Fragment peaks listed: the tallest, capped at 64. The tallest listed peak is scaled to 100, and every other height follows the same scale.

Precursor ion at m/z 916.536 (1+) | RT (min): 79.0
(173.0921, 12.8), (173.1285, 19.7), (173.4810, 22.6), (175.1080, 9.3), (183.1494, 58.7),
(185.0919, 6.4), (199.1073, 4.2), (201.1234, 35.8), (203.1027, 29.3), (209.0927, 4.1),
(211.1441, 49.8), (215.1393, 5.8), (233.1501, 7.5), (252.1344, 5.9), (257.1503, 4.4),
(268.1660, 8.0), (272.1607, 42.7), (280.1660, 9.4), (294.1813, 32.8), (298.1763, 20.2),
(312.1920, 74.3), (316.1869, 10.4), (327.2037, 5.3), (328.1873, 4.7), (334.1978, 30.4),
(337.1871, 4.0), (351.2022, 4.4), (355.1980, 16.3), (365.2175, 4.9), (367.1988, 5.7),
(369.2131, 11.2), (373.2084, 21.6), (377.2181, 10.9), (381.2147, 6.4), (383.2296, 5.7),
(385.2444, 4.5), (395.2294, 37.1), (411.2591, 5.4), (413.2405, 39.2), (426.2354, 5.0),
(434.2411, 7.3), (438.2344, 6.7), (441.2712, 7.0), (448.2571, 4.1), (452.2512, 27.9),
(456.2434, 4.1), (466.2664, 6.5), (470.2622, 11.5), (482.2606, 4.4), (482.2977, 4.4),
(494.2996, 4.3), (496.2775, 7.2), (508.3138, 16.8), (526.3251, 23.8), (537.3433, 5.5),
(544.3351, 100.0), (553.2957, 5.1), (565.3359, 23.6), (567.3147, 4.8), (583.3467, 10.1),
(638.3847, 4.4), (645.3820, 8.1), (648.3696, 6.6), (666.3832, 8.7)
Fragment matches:
233.1501  y2 +TL
334.1978  y3 +T
544.3351  y5 +PI
645.3820  y6 +T
201.1234  b2 +SL
272.1607  b3 +A
373.2084  b4 +T
470.2622  b5 +P
583.3467  b6 +I
215.1393  y2-H2O
316.1869  y3-H2O
526.3251  y5-H2O
355.1980  b4-H2O
452.2512  b5-H2O
565.3359  b6-H2O
666.3832  b7-H2O
173.1285  a2
294.1813  TPI-H2O internal
312.1920  TPI internal
383.2296  LATP internal
413.2405  TPIT internal
Top candidate: SLATPITTL 99%
PTMs: none | Matched intensity: 55% | Bonds covered: 6 of 8 | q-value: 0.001 | Organism: Homo sapiens | Measured neutral mass: 915.529 Da

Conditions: organism=Homo sapiens. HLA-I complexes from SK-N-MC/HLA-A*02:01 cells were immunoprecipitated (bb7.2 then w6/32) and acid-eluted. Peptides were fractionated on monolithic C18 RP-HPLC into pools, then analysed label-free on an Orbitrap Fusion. The sample: run type: fraction series; strain: SK-N-MC expressing HLA-A*02:01; material: cells; health: Ewing sarcoma; treatment: untreated; extract: HLA class I peptides (bb7.2 immunoprecipitation); fraction: 2. Enzyme: none (no digestion step). MS instrument: Orbitrap Fusion.